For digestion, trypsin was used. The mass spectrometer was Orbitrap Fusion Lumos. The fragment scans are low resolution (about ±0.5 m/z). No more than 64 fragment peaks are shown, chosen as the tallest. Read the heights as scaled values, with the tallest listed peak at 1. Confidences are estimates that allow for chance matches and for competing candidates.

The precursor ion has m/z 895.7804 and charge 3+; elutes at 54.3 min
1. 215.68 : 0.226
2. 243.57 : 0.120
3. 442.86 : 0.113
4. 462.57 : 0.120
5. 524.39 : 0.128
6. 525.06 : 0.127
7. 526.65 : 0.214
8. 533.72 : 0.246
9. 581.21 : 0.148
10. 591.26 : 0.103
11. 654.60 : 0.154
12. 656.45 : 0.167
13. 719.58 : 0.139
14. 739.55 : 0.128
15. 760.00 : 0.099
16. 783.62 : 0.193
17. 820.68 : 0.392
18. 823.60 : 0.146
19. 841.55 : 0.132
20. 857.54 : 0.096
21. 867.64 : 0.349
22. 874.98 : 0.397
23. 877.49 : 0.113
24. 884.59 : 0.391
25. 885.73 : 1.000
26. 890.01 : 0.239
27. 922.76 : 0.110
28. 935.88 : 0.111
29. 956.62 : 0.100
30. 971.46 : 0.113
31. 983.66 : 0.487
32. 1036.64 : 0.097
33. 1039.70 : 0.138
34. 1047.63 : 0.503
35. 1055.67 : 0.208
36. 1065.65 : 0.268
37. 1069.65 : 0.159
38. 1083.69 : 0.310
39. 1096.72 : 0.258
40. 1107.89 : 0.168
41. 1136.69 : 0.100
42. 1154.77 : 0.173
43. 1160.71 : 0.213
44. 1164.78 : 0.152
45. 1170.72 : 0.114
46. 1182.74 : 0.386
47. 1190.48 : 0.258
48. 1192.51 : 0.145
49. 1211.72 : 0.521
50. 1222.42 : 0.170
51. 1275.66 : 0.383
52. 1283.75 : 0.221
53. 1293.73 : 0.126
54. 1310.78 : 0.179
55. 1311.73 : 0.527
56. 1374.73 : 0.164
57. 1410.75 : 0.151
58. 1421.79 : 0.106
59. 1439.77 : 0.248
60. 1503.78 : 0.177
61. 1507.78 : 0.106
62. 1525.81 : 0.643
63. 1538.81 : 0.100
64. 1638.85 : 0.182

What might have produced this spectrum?
EILDSRGNPTVEVDLYTEKGM(ox)FR [secure, 99%]

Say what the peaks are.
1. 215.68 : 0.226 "n/a"
2. 243.57 : 0.120 "n/a"
3. 442.86 : 0.113 "y7 2+"
4. 462.57 : 0.120 "n/a"
5. 524.39 : 0.128 "y8 2+"
6. 525.06 : 0.127 "n/a"
7. 526.65 : 0.214 "n/a"
8. 533.72 : 0.246 "n/a"
9. 581.21 : 0.148 "y9 2+"
10. 591.26 : 0.103 "n/a"
11. 654.60 : 0.154 "y5"
12. 656.45 : 0.167 "b12 2+"
13. 719.58 : 0.139 "n/a"
14. 739.55 : 0.128 "n/a"
15. 760.00 : 0.099 "n/a"
16. 783.62 : 0.193 "y6"
17. 820.68 : 0.392 "n/a"
18. 823.60 : 0.146 "n/a"
19. 841.55 : 0.132 "n/a"
20. 857.54 : 0.096 "a8"
21. 867.64 : 0.349 "b8-H2O or y7-NH3"
22. 874.98 : 0.397 "n/a"
23. 877.49 : 0.113 "n/a"
24. 884.59 : 0.391 "y7"
25. 885.73 : 1.000 "b8"
26. 890.01 : 0.239 "precursor-H2O 3+"
27. 922.76 : 0.110 "n/a"
28. 935.88 : 0.111 "n/a"
29. 956.62 : 0.100 "n/a"
30. 971.46 : 0.113 "n/a"
31. 983.66 : 0.487 "n/a"
32. 1036.64 : 0.097 "n/a"
33. 1039.70 : 0.138 "n/a"
34. 1047.63 : 0.503 "y8"
35. 1055.67 : 0.208 "a10 or y18-H2O 2+"
36. 1065.65 : 0.268 "b10-H2O"
37. 1069.65 : 0.159 "n/a"
38. 1083.69 : 0.310 "b10"
39. 1096.72 : 0.258 "n/a"
40. 1107.89 : 0.168 "n/a"
41. 1136.69 : 0.100 "n/a"
42. 1154.77 : 0.173 "n/a"
43. 1160.71 : 0.213 "y9"
44. 1164.78 : 0.152 "b11-H2O"
45. 1170.72 : 0.114 "n/a"
46. 1182.74 : 0.386 "b11 or b21 2+"
47. 1190.48 : 0.258 "n/a"
48. 1192.51 : 0.145 "n/a"
49. 1211.72 : 0.521 "n/a"
50. 1222.42 : 0.170 "y21 2+"
51. 1275.66 : 0.383 "y10"
52. 1283.75 : 0.221 "n/a"
53. 1293.73 : 0.126 "b12-H2O"
54. 1310.78 : 0.179 "n/a"
55. 1311.73 : 0.527 "b12"
56. 1374.73 : 0.164 "y11"
57. 1410.75 : 0.151 "b13"
58. 1421.79 : 0.106 "n/a"
59. 1439.77 : 0.248 "n/a"
60. 1503.78 : 0.177 "y12"
61. 1507.78 : 0.106 "b14-H2O"
62. 1525.81 : 0.643 "b14"
63. 1538.81 : 0.100 "n/a"
64. 1638.85 : 0.182 "b15"

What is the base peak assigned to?
The identity of the m/z 885.73 peak is b8: the first 8 residues (EILDSRGN), charge 1+.

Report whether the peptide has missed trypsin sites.
The count is 2, after R6 and K19.

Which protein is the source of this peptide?
Alpha-enolase (ENO2, A0A6J0UNW7), residues 10 to 32.

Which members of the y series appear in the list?
y5, y6, y7, y8, y9, y10, y11, y12 and y21.